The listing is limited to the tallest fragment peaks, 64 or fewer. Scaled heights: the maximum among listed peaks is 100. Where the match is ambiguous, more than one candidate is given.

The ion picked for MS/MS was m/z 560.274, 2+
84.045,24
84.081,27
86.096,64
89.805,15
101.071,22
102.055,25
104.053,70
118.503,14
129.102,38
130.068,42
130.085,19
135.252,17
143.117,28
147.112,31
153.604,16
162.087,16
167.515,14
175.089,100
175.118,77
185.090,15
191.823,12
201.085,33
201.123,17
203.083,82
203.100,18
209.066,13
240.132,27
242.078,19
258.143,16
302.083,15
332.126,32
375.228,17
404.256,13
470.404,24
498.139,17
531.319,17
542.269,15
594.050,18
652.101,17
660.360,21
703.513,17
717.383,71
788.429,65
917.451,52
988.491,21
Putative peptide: MAEAGVGETVR [high]
Mods: none
Molecular formula: C45H78N14O17S
Monoisotopic mass: 1118.5390 Da
Intensity explained: 53%
Backbone bonds with an ion: 7 of 10
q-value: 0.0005
Taxon: Nitrospira moscoviensis
Measured neutral mass: 1118.533 Da
Order not shown by the fragments: V6-E8, T9-V10
Ions assigned:
84.045,24 [E-H2O immonium]
84.081,27 [?]
86.096,64 [?]
89.805,15 [?]
101.071,22 [?]
102.055,25 [E immonium]
104.053,70 [M immonium]
118.503,14 [?]
129.102,38 [?]
130.068,42 [?]
130.085,19 [?]
135.252,17 [?]
143.117,28 [?]
147.112,31 [?]
153.604,16 [?]
162.087,16 [?]
167.515,14 [?]
175.089,100 [a2]
175.118,77 [y1]
185.090,15 [?]
191.823,12 [?]
201.085,33 [AE internal]
201.123,17 [TV internal]
203.083,82 [b2]
203.100,18 [?]
209.066,13 [?]
240.132,27 [?]
242.078,19 [?]
258.143,16 [?]
302.083,15 [?]
332.126,32 [b3]
375.228,17 [y3]
404.256,13 [?]
470.404,24 [?]
498.139,17 [?]
531.319,17 [?]
542.269,15 [?]
594.050,18 [?]
652.101,17 [?]
660.360,21 [y6]
703.513,17 [?]
717.383,71 [y7]
788.429,65 [y8]
917.451,52 [y9]
988.491,21 [y10]

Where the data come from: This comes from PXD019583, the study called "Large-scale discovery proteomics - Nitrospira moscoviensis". Species sampled: Nitrospira moscoviensis. Sample conditions: run type: fraction series; strain: M-1; genome: NZ_CP011801.1; material: cells; medium: NOB mineral salts medium with nitrite; setting: membrane bioreactor, steady state; extract: soluble protein fraction, high pH reversed-phase fractionated; fraction: high pH fraction 1. Proteins were subjected to digestion with trypsin. Instrument of acquisition: Q Exactive.